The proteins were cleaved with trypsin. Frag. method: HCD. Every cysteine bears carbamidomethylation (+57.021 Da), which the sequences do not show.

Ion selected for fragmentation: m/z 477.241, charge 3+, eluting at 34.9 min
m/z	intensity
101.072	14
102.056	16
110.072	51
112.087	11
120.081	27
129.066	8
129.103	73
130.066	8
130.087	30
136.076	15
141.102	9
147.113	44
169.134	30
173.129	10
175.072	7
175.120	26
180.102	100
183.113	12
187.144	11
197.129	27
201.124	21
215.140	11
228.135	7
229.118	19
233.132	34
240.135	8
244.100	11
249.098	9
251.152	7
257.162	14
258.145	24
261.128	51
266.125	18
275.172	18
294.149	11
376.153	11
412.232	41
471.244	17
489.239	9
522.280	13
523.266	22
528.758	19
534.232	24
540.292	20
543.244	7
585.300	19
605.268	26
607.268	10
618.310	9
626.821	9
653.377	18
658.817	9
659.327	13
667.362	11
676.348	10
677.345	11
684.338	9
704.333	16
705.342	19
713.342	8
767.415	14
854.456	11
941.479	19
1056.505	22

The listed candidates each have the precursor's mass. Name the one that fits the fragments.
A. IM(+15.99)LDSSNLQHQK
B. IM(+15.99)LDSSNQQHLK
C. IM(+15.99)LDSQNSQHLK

Option A: IM(+15.99)LDSSNLQHQK.

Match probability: 0.99
Fragment ions:
| m/z | ion |
|---|---|
| 147.113 | y1 |
| 275.172 | y2 |
| 412.232 | y3 |
| 540.292 | y4 |
| 653.377 | y5 |
| 767.415 | y6 |
| 854.456 | y7 |
| 941.479 | y8 |
| 471.244 | y8++ |
| 1056.505 | y9 |
| 528.758 | y9++ |
| 585.300 | y10++ |
| 658.817 | y11++ |
| 261.128 | b2 |
| 489.239 | b4 |
| 129.103 | y1-H2O |
| 130.087 | y1-NH3 |
| 257.162 | y2-H2O |
| 258.145 | y2-NH3 |
| 522.280 | y4-H2O |
| 523.266 | y4-NH3 |
| 626.821 | y11-CH4SO++ |
| 197.129 | b2-CH4SO |
| 233.132 | a2 |
| 376.153 | internal M(+15.99)LD |
| 101.072 | imm(Q) |
| 110.072 | imm(H) |